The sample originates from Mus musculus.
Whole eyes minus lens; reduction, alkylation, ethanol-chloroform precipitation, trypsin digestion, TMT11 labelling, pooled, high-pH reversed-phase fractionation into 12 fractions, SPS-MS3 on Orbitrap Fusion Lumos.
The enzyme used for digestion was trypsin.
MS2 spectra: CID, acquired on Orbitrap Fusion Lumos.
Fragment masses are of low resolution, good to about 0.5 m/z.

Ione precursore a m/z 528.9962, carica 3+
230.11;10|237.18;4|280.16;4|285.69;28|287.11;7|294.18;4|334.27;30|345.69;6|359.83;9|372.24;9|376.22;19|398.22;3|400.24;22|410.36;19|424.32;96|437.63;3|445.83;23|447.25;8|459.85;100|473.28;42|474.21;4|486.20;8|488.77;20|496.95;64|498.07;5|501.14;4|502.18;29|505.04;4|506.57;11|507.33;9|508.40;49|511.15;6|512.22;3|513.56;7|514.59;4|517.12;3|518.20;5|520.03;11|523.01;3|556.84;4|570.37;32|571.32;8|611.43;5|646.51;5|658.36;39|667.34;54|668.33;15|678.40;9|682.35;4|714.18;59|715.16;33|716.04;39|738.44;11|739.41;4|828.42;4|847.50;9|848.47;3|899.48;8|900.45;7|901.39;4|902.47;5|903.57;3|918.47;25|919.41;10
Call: [TMT6plex]-K[TMT6plex]MEAPPPK[TMT6plex] [99%]
Calculated monoisotopic mass: 1583.9678 Da; Share of listed intensity explained: 51%; Backbone bonds with an ion: 7 of 7; Protein match: Titin (Ttn, A2ASS6); Protein's organism: Mus musculus; Precursor neutral mass: 1583.967 Da
Fragment ions:
230.11;10 ?|237.18;4 y2 2+|280.16;4 ?|285.69;28 y3 2+|287.11;7 ?|294.18;4 b1 2+|334.27;30 y4 2+|345.69;6 ?|359.83;9 b2 2+|372.24;9 ?|376.22;19 y1|398.22;3 ?|400.24;22 ?|410.36;19 ?|424.32;96 b3 2+|437.63;3 ?|445.83;23 ?|447.25;8 ?|459.85;100 b4 2+|473.28;42 y2|474.21;4 y2 iso1|486.20;8 ?|488.77;20 ?|496.95;64 ?|498.07;5 ?|501.14;4 ?|502.18;29 ?|505.04;4 ?|506.57;11 ?|507.33;9 ?|508.40;49 b5 2+|511.15;6 ?|512.22;3 ?|513.56;7 ?|514.59;4 ?|517.12;3 ?|518.20;5 ?|520.03;11 ?|523.01;3 ?|556.84;4 b6 2+|570.37;32 y3|571.32;8 y3 iso1|611.43;5 ?|646.51;5 ?|658.36;39 ?|667.34;54 y4|668.33;15 y4 iso1|678.40;9 ?|682.35;4 ?|714.18;59 ?|715.16;33 ?|716.04;39 ?|738.44;11 y5|739.41;4 y5 iso1|828.42;4 ?|847.50;9 b3|848.47;3 b3 iso1|899.48;8 ?|900.45;7 ?|901.39;4 ?|902.47;5 ?|903.57;3 ?|918.47;25 b4|919.41;10 b4 iso1